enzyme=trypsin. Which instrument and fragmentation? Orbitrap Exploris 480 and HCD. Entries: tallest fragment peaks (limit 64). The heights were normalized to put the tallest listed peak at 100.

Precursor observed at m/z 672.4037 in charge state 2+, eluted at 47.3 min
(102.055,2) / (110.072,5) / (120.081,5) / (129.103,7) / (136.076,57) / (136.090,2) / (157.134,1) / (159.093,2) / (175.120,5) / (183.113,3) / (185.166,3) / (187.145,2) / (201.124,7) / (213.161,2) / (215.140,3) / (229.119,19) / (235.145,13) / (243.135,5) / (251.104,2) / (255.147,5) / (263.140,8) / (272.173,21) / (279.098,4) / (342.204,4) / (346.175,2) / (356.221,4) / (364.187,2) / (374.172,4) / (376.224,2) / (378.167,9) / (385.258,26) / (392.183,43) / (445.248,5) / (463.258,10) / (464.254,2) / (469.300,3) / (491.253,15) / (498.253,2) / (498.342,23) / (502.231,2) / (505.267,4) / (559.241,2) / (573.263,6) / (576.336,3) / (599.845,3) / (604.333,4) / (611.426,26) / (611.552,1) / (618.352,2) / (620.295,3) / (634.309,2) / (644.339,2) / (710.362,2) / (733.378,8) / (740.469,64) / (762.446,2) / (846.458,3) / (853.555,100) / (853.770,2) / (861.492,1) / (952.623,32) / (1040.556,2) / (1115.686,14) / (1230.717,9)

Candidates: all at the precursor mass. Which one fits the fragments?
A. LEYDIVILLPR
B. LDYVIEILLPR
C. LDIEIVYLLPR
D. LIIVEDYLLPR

Option B. Matching the b and y ions to the spectrum gives 10 for A, 16 for B, 9 for C and 6 for D.

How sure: very strong, 99%
Peaks accounted for:
175.120: y_1
272.173: y_2
385.258: y_3
498.342: y_4
611.426: y_5
740.469: y_6
853.555: y_7
952.623: y_8
1115.686: y_9
1230.717: y_10
229.119: b_2
392.183: b_3
491.253: b_4
604.333: b_5
733.378: b_6
846.458: b_7
255.147: y_2-NH3
374.172: b_3-H2O
201.124: a_2
364.187: a_3
463.258: a_4
185.166: VI-CO internal
213.161: VI internal
215.140: IE-CO internal
235.145: YV-CO internal
243.135: IE internal
251.104: DY-CO internal
263.140: YV internal
279.098: DY internal
342.204: VIE internal
356.221: IEI internal
376.224: YVI internal
378.167: DYV internal
469.300: IEIL internal
505.267: YVIE internal
102.055: imm. E
136.076: imm. Y